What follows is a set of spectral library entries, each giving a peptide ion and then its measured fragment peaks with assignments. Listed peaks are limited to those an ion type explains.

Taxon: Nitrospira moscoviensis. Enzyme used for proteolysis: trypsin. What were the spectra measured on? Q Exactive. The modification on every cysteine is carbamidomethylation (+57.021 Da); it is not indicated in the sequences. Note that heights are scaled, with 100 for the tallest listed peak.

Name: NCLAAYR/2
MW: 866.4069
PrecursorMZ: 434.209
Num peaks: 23
86.10 46 L/I immonium
87.06 20 a1
112.09 11 R-NH3 immonium
133.04 8 C(cam) immonium
136.08 21 Y immonium
157.11 3 y1-H2O
157.13 4 int(LA-CO)
158.09 33 y1-NH3
175.12 100 y1
185.13 5 int(LA)
207.11 3 int(AY-CO)
235.11 7 int(AY)
247.08 7 a2
256.16 3 int(LAA)
258.05 3 b2-NH3
275.08 15 b2
321.16 13 y2-NH3
338.18 8 y2
392.19 4 y3-NH3
409.22 22 y3
463.23 4 y4-NH3
480.25 52 y4
593.34 34 y5
Confidence in the match: 0.99

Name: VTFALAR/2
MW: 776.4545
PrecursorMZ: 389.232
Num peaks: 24
72.08 100 V immonium
74.06 11 T immonium
86.10 44 L/I immonium
120.08 55 F immonium
158.09 6 y1-NH3
173.13 38 a2
175.12 29 y1
183.11 6 b2-H2O
185.13 4 int(AL)
191.12 3 int(FA-CO)
201.12 13 b2
219.11 7 int(FA)
221.13 12 int(TF-CO)
229.13 5 y2-NH3
246.15 4 y2
249.12 3 int(TF)
320.16 3 int(TFA)
332.19 5 int(FAL)
342.21 4 y3-NH3
359.24 10 y3
430.28 27 y4
577.34 34 y5
660.37 3 y6-H2O
678.39 12 y6
Confidence in the match: 0.99

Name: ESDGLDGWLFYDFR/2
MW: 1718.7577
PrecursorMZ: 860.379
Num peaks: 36
120.08 17 F immonium
136.08 10 Y immonium
143.12 10 int(GL-CO)
158.09 6 y1-NH3
159.09 10 W immonium
171.11 9 int(GL)
173.05 7 int(DG)
175.12 22 y1
189.09 3 a2
199.07 15 b2-H2O
201.12 7 int(LD-CO)
229.12 4 int(LD)
233.16 5 int(LF-CO)
242.08 3 int(SDG-H2O)
260.09 10 int(SDG)
261.16 4 int(LF)
286.14 7 int(DGL)
305.16 8 y2-NH3
314.10 11 b3-H2O
322.19 100 y2
357.19 3 int(GWL)
359.13 5 int(DGW)
371.12 24 b4-H2O
401.17 4 int(DGLD)
420.19 3 y3-NH3
437.21 7 y3
472.21 3 int(LDGW)
484.20 4 b5-H2O
583.25 3 y4-NH3
600.27 8 y4
747.34 22 y5
843.41 3 y6-NH3
1046.50 8 y7
1103.53 31 y8
1218.55 27 y9
1388.65 5 y11
Confidence in the match: 0.99

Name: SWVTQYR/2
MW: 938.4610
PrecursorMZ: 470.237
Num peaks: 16
72.08 72 V immonium
74.06 10 T immonium
84.04 12 Q-NH3 immonium
101.07 12 Q immonium
112.09 7 R-NH3 immonium
136.08 100 Y immonium
158.09 10 y1-NH3
159.09 12 W immonium
175.12 56 y1
246.12 72 a2
274.12 42 b2
321.15 11 y2-NH3
449.21 7 y3-NH3
466.24 6 y3
567.29 39 y4
666.35 59 y5
Confidence in the match: 0.98